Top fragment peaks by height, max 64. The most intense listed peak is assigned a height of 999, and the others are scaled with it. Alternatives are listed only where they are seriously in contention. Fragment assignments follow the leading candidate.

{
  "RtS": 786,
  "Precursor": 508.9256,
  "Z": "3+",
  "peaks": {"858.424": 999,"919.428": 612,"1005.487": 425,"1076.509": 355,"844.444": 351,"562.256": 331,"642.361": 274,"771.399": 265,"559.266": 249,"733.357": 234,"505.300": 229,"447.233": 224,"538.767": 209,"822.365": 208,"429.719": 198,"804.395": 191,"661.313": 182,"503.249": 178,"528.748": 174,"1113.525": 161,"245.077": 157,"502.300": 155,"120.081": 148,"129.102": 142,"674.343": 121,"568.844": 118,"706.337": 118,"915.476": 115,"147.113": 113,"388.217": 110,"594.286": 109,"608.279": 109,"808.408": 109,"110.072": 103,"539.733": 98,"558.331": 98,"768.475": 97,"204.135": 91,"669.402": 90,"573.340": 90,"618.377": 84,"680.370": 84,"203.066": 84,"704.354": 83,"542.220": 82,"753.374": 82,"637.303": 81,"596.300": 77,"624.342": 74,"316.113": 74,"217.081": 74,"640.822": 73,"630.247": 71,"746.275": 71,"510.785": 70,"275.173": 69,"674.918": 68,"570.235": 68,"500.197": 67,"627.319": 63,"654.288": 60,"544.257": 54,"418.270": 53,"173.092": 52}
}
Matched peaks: 147.11: y1 +K, 275.17: y3 +GA, 502.30: y6 +GGL, 573.34: y7 +A, 733.36: y8 +C(+57.02), 804.40: y9 +A, 919.43: y10 +D, 528.75: y11²⁺ +H, 1113.53: y12 +G, 706.34: y15²⁺ +ANL, 129.10: y1-H2O, 503.25: p-NH3³⁺, 110.07: imm. H
Sequences that fit:
1. LANLGHDAC(+57.02)AGGLGAK | high
Mods: carbamidomethylation on C9; Formula: C63H105N21O21S; Matched intensity: 23%; Backbone bonds with an ion: 10 of 15; From protein: 4-hydroxy-3-methylbut-2-en-1-yl diphosphate synthase (ferredoxin), chloroplastic (PPAR00522_LOCUS323, A0A7S0ULX5); Stretches of unproven order: A2-L4, G11-L13, G14-A15

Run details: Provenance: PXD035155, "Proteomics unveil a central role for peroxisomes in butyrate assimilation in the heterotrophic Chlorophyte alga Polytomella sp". The sample is from Polytomella sp. SAG 198.80. Proteins were cut into peptides with trypsin. Instrument for these spectra: Q Exactive HF.